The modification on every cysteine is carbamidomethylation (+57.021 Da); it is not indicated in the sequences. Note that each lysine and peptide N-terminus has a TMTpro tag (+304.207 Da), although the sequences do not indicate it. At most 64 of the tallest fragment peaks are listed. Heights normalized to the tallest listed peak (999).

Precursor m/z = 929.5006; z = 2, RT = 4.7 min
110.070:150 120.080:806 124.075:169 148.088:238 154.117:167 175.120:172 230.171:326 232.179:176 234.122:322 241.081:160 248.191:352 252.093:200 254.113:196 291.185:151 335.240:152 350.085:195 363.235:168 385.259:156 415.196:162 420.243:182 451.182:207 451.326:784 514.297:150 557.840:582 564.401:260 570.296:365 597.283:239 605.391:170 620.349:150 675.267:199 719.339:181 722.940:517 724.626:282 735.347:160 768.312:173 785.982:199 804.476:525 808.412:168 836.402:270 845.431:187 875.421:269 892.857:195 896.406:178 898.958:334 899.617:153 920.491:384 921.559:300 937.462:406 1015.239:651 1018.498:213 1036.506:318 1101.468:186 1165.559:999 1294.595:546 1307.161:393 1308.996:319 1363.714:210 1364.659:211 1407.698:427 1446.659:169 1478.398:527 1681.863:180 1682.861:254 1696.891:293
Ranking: {"DGEETTVEEIK": 0.99}
Mods: only the fixed ones
Chemical formula: C67[13C]14H134N14[15N]4O30
Source protein: Medium-chain acyl-CoA ligase ACSF2, mitochondrial (ACSF2, Q96CM8)
Position in protein: 560-570
Organism: Homo sapiens
Peak labels:
110.070 150 ?
120.080 806 ?
124.075 169 ?
148.088 238 ?
154.117 167 ?
175.120 172 ?
230.171 326 ?
232.179 176 ?
234.122 322 ?
241.081 160 ?
248.191 352 ?
252.093 200 ?
254.113 196 ?
291.185 151 ?
335.240 152 ?
350.085 195 ?
363.235 168 ?
385.259 156 ?
415.196 162 ?
420.243 182 b1+
451.182 207 ?
451.326 784 y1+
514.297 150 ?
557.840 582 ?
564.401 260 y2+
570.296 365 ?
597.283 239 ?
605.391 170 ?
620.349 150 ?
675.267 199 ?
719.339 181 ?
722.940 517 ?
724.626 282 ?
735.347 160 b4+
768.312 173 ?
785.982 199 ?
804.476 525 y4-H2O+
808.412 168 ?
836.402 270 b5+
845.431 187 ?
875.421 269 ?
892.857 195 ?
896.406 178 ?
898.958 334 ?
899.617 153 ?
920.491 384 precursor-H2O++
921.559 300 y5+
937.462 406 b6+
1015.239 651 ?
1018.498 213 b7-H2O+
1036.506 318 b7+
1101.468 186 ?
1165.559 999 b8+
1294.595 546 b9+
1307.161 393 ?
1308.996 319 ?
1363.714 210 y9-H2O+
1364.659 211 ?
1407.698 427 b10+
1446.659 169 ?
1478.398 527 ?
1681.863 180 ?
1682.861 254 ?
1696.891 293 ?

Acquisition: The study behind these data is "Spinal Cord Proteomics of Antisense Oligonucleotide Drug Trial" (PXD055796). Organism: Homo sapiens. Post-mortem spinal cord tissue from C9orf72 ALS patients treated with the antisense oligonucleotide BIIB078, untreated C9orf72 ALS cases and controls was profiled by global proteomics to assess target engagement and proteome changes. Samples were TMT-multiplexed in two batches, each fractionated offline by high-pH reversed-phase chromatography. Recorded for this sample: run type: fraction series; material: spinal cord tissue; extract: high-pH reversed-phase peptide fraction; fraction: 23. enzyme=trypsin. The fragmentation method was HCD, and the measurements were made on Orbitrap Astral.